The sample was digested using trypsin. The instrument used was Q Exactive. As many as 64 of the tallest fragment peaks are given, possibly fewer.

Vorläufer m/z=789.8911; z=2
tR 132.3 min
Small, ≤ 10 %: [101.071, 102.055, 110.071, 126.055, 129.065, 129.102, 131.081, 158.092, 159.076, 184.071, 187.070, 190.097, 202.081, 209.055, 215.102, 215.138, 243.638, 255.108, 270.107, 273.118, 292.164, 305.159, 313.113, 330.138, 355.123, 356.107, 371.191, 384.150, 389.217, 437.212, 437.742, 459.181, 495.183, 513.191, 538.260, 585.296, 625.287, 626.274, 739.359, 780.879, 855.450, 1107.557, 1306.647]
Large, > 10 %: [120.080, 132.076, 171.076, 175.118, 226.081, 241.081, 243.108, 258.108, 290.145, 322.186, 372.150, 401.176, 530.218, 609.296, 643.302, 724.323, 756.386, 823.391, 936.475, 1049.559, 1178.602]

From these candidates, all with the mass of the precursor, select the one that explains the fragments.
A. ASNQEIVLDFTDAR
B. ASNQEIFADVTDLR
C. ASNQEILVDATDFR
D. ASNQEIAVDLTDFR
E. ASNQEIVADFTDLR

C
Matched b and y ions: 13 for A, 10 for B, 18 for C, 13 for D and 10 for E.

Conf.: 0.99
Annotated peaks: 101.071 Imm-Q, 102.055 Imm-E, 120.080 Imm-F, 131.081 a2, 158.092 y1-NH3, 159.076 b2, 175.118 y1, 184.071 int SN-H2O, 187.070 int DA, 202.081 int SN, 215.102 int VD, 243.108 int NQ, 255.108 b3-H2O, 258.108 int QE, 273.118 b3, 305.159 y2-NH3, 322.186 y2, 330.138 int SNQ, 371.191 int QEI, 372.150 int NQE, 384.150 b4-NH3, 401.176 b4, 437.212 y3, 459.181 int SNQE, 513.191 b5-NH3, 530.218 b5, 538.260 y4, 609.296 y5, 625.287 b6-H2O, 626.274 b6-NH3, 643.302 b6, 724.323 y6, 739.359 b7-NH3, 756.386 b7, 780.879 precursor-H2O++, 823.391 y7, 855.450 b8, 936.475 y8, 1049.559 y9, 1178.602 y10, 1306.647 y11